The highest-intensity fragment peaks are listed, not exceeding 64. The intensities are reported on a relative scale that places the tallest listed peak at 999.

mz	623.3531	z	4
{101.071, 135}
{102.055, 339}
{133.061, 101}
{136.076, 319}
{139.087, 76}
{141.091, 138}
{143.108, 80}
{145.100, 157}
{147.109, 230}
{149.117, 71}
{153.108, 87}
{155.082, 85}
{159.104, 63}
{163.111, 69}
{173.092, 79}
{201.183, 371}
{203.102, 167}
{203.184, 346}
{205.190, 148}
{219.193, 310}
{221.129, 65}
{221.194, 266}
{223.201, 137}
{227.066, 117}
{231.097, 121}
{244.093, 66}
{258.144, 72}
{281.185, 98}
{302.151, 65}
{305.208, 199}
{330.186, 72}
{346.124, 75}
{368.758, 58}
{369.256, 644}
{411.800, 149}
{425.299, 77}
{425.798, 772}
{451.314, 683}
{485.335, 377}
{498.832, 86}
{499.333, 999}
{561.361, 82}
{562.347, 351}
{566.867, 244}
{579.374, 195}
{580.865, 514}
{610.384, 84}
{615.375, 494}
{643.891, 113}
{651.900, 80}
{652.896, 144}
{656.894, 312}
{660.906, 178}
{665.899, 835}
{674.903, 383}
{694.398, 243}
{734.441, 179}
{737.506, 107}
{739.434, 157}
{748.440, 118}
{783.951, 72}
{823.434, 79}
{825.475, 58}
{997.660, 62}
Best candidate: [iTRAQ8plex]-K[iTRAQ8plex]LFYSTFATEDQK[iTRAQ8plex] (near certain)
Theoretical neutral mass: 2489.3934 Da | Mass error: -4.1 ppm | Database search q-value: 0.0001 | Neutral mass: 2489.383 Da
Annotated peaks: y1 = 451.314, y2 = 579.374, y3 = 694.398, y4 = 823.434, b1 = 737.506, b1²⁺ = 369.256, b2²⁺ = 425.798, b3 = 997.660, b3²⁺ = 499.333, b4²⁺ = 580.865, b6²⁺ = 674.903, b7²⁺ = 748.440, b8²⁺ = 783.951, y2-H2O = 561.361, y2-NH3 = 562.347, b5-H2O²⁺ = 615.375, b6-H2O²⁺ = 665.899, b7-H2O²⁺ = 739.434, b9-H2O²⁺ = 825.475, int. AT-H2O = 155.082, int. AT = 173.092, int. TE-CO = 203.102, int. TE = 231.097, int. DQ = 244.093, int. TED = 346.124, immonium Q = 101.071, immonium E = 102.055, immonium Y = 136.076, cleaved tag = 305.208

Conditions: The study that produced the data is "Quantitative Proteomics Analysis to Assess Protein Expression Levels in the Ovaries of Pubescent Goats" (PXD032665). The specimen is from Capra hircus. Recorded for this sample: strain: Anhui white goat; material: ovary; itraq mix: prepubertal and pubertal ovaries. Peptides were generated by digestion with trypsin. MS used: Q Exactive HF.